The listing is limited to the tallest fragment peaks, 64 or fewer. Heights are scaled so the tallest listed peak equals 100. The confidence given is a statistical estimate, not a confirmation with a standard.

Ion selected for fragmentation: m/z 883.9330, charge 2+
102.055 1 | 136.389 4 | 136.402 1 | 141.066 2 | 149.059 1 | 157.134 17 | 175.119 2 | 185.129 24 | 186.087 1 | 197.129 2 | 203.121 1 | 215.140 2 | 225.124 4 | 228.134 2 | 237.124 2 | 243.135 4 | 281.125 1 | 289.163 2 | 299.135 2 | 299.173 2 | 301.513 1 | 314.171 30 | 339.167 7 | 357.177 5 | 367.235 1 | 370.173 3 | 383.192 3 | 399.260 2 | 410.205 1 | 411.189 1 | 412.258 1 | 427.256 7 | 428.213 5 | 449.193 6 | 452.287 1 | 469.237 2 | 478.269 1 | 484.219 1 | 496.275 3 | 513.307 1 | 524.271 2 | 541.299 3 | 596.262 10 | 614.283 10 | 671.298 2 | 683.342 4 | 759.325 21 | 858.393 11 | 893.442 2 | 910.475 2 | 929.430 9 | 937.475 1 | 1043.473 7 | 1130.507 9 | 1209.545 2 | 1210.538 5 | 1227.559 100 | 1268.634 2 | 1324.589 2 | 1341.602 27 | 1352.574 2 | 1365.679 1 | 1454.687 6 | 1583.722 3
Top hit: MVNGPPSFTESAVFQR (0.35)
Neutral mass: 1765.851 Da
Peak assignments: y12++ 683.34; y1+ 175.12; y11+ 1268.63; y8++ 469.24; y12+ 1365.68; a2+ 203.12; E immonium 102.06; y8+ 937.48

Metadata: Experimental condition: organism: Gallus gallus; fraction: high-pH fraction 7. Enzyme: trypsin. Run on Q Exactive, fragmented with HCD.